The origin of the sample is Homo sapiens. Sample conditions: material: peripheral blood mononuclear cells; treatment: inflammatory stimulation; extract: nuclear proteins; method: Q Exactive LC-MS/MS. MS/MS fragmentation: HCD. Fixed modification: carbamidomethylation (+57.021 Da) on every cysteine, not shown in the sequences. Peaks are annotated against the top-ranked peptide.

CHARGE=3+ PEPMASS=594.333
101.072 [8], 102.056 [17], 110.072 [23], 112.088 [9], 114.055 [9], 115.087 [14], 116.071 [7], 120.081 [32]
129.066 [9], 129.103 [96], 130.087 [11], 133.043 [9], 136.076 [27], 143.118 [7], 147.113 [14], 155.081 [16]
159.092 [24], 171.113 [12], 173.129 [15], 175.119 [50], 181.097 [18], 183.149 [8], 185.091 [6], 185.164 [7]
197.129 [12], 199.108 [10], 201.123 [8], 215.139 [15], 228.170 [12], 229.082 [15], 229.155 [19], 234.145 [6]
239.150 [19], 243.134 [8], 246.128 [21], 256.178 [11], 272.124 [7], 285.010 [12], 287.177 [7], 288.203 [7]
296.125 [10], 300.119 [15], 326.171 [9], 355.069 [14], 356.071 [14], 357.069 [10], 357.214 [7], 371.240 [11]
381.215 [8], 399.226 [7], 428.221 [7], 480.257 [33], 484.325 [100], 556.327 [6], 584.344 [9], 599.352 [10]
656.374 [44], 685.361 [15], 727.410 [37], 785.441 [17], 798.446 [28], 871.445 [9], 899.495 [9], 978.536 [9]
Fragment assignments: imm. E 102.056; imm. R-NH3 112.088; b2 228.170; y2 229.155; internal GDV 272.124; b3 357.214; y4 484.325; y5 599.352; y6 656.374; y7 727.410; b7 785.441; y8 798.446; y9 899.495; y10-H2O 978.536
Candidate peptides: {"VKELTVDPTAAGDVRPI": 0.99}
Modifications: none
Monoisotopic mass: 1779.9731 Da
Matched intensity: 30%
Backbone bonds with an ion: 10 of 16
Protein: Kinesin-like protein KIF2A (KIF2A, O00139)
Protein's organism: Homo sapiens